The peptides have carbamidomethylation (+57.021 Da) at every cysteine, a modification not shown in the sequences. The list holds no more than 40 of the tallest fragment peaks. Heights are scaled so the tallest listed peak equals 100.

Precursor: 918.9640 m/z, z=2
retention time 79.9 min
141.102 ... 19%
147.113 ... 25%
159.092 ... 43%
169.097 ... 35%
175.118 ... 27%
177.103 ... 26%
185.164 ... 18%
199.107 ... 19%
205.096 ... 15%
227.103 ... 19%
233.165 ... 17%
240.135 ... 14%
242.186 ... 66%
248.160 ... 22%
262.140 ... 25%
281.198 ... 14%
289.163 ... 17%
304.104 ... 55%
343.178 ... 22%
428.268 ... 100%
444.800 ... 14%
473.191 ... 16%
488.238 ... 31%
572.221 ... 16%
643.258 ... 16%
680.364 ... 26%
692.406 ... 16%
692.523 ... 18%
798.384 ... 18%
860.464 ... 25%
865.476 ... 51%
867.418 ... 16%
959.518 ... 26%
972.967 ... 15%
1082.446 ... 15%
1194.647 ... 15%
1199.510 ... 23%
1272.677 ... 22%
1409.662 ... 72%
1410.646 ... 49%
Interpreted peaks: 147.113 y1 +K, 248.160 y2 +T, 680.364 y6, 1199.510 y11, 1409.662 y13 +PL, 798.384 y14++ +W, 242.186 b2 +LK, 428.268 b3 +W, 159.092 imm W
Putative peptide: LKWPLSEMGDGVFETK
ID confidence: fairly high, 90%
Modifications: none
Chemical formula: C84H129N19O25S
Calculated mass: 1835.9128 Da
Explained intensity: 36%
Protein: Glyoxalase domain-containing protein 4 (GLOD4, A0AAF6DM94)
Location: 103-118
Organism: Bos taurus

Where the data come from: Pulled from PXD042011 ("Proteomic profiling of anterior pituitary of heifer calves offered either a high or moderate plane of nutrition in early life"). Taxonomy: Bos taurus. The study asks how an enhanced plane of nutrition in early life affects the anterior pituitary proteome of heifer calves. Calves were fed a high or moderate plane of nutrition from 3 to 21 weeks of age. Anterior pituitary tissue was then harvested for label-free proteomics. Recorded for this sample: material: anterior pituitary; time: 21 weeks of age. Protease: trypsin. Fragmentation: HCD; instrument: Q Exactive HF.